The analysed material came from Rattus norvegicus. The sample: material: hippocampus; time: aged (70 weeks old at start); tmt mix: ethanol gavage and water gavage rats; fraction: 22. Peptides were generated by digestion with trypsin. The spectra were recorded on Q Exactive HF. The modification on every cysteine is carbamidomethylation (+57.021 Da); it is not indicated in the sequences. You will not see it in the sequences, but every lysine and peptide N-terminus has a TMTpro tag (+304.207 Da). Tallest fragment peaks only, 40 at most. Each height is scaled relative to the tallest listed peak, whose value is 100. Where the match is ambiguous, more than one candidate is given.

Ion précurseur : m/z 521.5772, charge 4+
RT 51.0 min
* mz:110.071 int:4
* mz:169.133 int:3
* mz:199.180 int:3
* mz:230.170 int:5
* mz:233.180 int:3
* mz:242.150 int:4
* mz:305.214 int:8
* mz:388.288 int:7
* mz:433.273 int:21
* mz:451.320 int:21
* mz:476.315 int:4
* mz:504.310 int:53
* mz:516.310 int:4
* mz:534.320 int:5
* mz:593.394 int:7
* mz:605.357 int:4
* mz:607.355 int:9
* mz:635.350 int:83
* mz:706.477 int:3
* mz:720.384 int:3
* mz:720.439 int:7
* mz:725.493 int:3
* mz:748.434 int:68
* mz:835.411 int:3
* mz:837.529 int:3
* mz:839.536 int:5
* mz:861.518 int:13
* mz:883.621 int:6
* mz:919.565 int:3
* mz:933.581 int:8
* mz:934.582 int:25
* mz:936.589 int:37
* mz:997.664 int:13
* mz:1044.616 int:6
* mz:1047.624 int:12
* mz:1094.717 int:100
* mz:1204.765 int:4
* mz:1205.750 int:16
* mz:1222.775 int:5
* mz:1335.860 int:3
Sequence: QAMLLQPNKK, 99%
Monoisotopic mass: 2082.2805 Da
Share of listed intensity explained: 73%
Measured neutral mass: 2082.280 Da
Cleavage: one end was not made by the enzyme
Order not fixed by the main ion series: none
Ions assigned: 451.320 = y1+, 883.621 = y2+, 997.664 = y3+, 1094.717 = y4+, 1222.775 = y5+, 1335.860 = y6+, 433.273 = b1+, 504.310 = b2+, 635.350 = b3+, 748.434 = b4+, 861.518 = b5+, 1205.750 = y5-NH3+, 476.315 = a2+, 607.355 = a3+, 720.439 = a4+, 242.150 = internal-LQ, 305.214 = whole tag